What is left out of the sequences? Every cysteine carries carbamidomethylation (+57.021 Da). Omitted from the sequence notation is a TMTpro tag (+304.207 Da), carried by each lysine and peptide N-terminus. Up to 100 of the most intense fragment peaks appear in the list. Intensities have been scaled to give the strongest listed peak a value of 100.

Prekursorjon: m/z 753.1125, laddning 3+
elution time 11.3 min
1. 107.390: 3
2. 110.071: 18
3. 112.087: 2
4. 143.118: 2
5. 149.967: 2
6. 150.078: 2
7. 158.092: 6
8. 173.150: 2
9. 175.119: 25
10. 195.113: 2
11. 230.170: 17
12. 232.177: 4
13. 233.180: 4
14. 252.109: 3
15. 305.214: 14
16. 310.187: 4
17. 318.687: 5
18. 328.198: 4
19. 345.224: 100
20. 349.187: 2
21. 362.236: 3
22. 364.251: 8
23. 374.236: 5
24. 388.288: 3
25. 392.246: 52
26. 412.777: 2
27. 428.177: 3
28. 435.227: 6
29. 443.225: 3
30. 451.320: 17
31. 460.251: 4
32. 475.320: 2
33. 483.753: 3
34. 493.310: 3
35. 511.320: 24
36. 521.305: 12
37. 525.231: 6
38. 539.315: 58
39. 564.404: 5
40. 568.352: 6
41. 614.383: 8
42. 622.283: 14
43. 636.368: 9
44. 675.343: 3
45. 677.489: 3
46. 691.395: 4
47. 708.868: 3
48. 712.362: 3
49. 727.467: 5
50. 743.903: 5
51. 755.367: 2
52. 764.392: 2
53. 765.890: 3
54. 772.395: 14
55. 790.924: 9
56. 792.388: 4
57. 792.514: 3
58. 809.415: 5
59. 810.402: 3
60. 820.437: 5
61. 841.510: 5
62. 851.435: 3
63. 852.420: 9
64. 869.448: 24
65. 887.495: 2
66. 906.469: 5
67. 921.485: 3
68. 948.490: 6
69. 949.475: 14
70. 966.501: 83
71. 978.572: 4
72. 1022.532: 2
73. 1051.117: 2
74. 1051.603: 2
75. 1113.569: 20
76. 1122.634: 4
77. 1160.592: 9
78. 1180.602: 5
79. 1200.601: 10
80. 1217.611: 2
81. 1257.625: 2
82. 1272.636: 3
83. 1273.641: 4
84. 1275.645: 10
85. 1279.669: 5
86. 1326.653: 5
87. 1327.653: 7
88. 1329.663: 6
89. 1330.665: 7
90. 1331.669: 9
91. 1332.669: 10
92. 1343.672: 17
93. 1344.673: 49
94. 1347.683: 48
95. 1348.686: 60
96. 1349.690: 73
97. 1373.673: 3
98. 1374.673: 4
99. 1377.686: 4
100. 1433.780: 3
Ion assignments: y1 451.32, y2 564.40, y3 677.49, y4 792.51, y8 1122.63, y11 1433.78, b1 392.25, b2^2+ 412.78, b5^2+ 568.35, b10^2+ 790.92, a1 364.25, cleaved tag 305.21
Peptide: SKPVDGGTDDIIK (90%)
PTMs: only the fixed ones
Chemical formula: C81[13C]21H172N18[15N]6O31
Theoretical neutral mass: 2256.3147 Da
Precursor mass error: +0.4 ppm
Share of listed intensity explained: 11%
Cleavages seen: 7 of 12
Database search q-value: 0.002
From protein: GRIP and coiled-coil domain-containing protein 2 (Gcc2, Q8CHG3)
Species: Mus musculus

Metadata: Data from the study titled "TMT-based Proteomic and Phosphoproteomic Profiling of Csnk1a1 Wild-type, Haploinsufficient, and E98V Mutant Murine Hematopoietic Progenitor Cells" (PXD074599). Taxon: Mus musculus. The study profiles the proteome and phosphoproteome of murine hematopoietic progenitor cells carrying different Csnk1a1 genotypes: wild type, heterozygous floxed, Cre-excised haploinsufficient (modelling del(5q) MDS) and the E98V point mutant. All genotypes were multiplexed with TMTpro 16-plex labelling, and the pooled peptides were high-pH fractionated, with phosphopeptides enriched for the phosphoproteome. Sample details: material: hematopoietic progenitor cells; extract: total proteome; mixed genotypes: Csnk1a1 wild type, heterozygous floxed, haploinsufficient, E98V mutant; fraction: 28. The sample was digested using trypsin. MS/MS on Orbitrap Exploris 480, fragmentation by HCD.